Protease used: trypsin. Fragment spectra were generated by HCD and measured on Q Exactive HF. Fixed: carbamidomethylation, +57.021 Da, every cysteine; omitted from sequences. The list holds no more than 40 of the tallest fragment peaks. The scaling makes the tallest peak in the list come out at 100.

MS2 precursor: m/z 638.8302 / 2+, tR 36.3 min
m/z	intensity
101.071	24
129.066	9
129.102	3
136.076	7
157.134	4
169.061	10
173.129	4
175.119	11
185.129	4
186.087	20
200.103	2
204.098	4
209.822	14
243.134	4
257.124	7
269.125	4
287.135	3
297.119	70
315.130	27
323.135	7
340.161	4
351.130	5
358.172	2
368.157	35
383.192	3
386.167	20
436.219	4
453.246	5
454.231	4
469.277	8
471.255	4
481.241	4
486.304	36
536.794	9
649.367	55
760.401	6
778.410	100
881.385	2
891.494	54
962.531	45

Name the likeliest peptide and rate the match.
EGQAIEYPLTR (secure)

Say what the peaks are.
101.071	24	Q immonium
129.066	9	unknown
129.102	3	unknown
136.076	7	Y immonium
157.134	4	AI-CO internal
169.061	10	b_2-H2O
173.129	4	unknown
175.119	11	y_1
185.129	4	AI internal
186.087	20	GQ internal
200.103	2	QA internal
204.098	4	unknown
209.822	14	unknown
243.134	4	IE internal
257.124	7	GQA internal
269.125	4	unknown
287.135	3	a_3
297.119	70	b_3-H2O
315.130	27	b_3
323.135	7	unknown
340.161	4	unknown
351.130	5	unknown
358.172	2	a_4
368.157	35	b_4-H2O
383.192	3	unknown
386.167	20	b_4
436.219	4	unknown
453.246	5	unknown
454.231	4	unknown
469.277	8	y_4-NH3
471.255	4	unknown
481.241	4	b_5-H2O
486.304	36	y_4
536.794	9	y_9-H2O 2+
649.367	55	y_5
760.401	6	y_6-H2O
778.410	100	y_6
881.385	2	unknown
891.494	54	y_7
962.531	45	y_8

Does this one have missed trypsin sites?
None were missed.